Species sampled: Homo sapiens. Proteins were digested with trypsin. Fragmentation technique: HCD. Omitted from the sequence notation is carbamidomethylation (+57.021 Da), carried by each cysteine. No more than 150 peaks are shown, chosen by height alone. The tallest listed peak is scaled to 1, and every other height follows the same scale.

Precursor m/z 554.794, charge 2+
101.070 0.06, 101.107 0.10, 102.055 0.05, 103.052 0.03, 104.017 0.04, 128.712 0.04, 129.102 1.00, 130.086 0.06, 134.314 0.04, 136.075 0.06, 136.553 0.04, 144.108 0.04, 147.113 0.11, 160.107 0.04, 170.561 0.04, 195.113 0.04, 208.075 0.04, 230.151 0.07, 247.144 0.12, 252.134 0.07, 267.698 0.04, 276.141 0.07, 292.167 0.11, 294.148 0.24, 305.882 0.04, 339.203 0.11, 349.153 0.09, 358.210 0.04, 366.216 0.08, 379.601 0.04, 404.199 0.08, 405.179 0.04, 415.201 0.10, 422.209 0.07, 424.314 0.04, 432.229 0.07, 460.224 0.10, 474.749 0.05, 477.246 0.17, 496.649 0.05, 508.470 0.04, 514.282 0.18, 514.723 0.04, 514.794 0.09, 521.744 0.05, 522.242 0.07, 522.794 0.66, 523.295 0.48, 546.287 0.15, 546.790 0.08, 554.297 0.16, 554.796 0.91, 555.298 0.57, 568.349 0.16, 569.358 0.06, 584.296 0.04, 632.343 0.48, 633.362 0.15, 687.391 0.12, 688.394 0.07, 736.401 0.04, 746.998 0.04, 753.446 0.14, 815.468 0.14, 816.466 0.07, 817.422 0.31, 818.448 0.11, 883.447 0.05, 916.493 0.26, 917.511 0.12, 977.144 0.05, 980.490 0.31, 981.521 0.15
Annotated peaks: 147.113 y1 +K, 294.148 y2 +M[+15.9949], 422.209 y3 +Q, 632.343 y5 +PI, 817.422 y7 +GQ, 980.490 y8 +Y, 292.167 b2 +KY, 477.246 b4 +GQ, 687.391 b6 +PI, 129.102 y1-H2O, 130.086 y1-NH3, 230.151 y2-CH4SO, 358.210 y3-CH4SO, 404.199 y3-H2O, 405.179 y3-NH3, 568.349 y5-CH4SO, 916.493 y8-CH4SO, 460.224 b4-NH3, 101.107 a1, 522.794 parent-CH4SO++, 546.287 parent-NH3++, 554.796 parent++, 339.203 int(QPI), 349.153 int(YGQ), 101.070 immonium Q, 136.075 immonium Y, 523.295 parent-CH4SO++ isotope, 546.790 parent-NH3++ isotope, 555.298 parent++ isotope, 688.394 b6 isotope
Possible sequences:
* KYGQPIQM[+15.9949]K: almost certain, 99%
PTMs: oxidation on M8 | Calculated mass: 1107.5747 Da | Bonds covered: 6 of 8 | From protein: Heat shock 70 kDa protein 4L (HSPA4L, O95757) | Species: Homo sapiens | Order not fixed by the main ion series: G3-Q4, P5-I6